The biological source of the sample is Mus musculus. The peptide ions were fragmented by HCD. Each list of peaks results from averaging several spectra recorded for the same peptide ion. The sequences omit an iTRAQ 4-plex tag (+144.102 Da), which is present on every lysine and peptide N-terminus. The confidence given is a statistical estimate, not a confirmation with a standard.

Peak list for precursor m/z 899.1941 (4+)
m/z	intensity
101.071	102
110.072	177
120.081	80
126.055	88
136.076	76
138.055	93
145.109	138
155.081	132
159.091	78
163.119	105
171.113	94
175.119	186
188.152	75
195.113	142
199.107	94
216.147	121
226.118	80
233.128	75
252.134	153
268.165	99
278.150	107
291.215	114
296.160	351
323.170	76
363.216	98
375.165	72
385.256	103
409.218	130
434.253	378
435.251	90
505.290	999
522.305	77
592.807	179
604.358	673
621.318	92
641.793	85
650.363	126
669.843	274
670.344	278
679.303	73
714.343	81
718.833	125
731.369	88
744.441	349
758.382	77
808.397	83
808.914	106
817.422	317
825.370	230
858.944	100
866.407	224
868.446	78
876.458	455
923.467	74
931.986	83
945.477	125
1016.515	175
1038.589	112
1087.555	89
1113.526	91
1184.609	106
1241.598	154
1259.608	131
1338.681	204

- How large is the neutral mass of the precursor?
  3592.747 Da, the result of (m/z minus 1.00728) times 4.

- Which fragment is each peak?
  y1 = 175.119; y3 = 409.218; y4 = 522.305; y5 = 650.363; y7 = 876.458; y11²⁺ = 641.793; y13²⁺ = 718.833; y16²⁺ = 866.407; b1 = 216.147; b2 = 363.216; b3 = 434.253; b4 = 505.290; b5 = 604.358; b9 = 1038.589; b15²⁺ = 817.422; b17²⁺ = 931.986; y8-H3PO4 = 945.477; y10-H3PO4 = 1087.555; y11-H3PO4 = 1184.609; y11-H3PO4²⁺ = 592.807; y12-H3PO4²⁺ = 621.318; y13-H3PO4 = 1338.681; y13-H3PO4²⁺ = 669.843; b15-NH3²⁺ = 808.914; b16-H2O²⁺ = 858.944; b17-NH3²⁺ = 923.467; a1 = 188.152; internal PG = 155.081; internal AV = 171.113; internal PP = 195.113; internal PT = 199.107; internal QP = 226.118; internal PGP = 252.134; internal AVP = 268.165; internal PPT-H2O = 278.150; internal PPT = 296.160; internal QPP = 323.170; imm. Q = 101.071; imm. H = 110.072; imm. F = 120.081; intact tag = 145.109; b3 isotope = 435.251; y13-H3PO4²⁺ isotope = 670.344

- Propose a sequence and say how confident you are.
  AFAAVPTVHPPENSATQPPTPGPAAS(ph)PEQLSFR (confidence 0.99)

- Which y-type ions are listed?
  y1, y3, y4, y5, y7, y11, y13 and y16.

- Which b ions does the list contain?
  b1, b2, b3, b4, b5, b9, b15 and b17.

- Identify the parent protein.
  Protein scribble homolog (Scrib, Q80U72), residues 1334 to 1366.

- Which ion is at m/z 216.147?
  m/z 216.147 is b1: the first residue (A), charge 1+.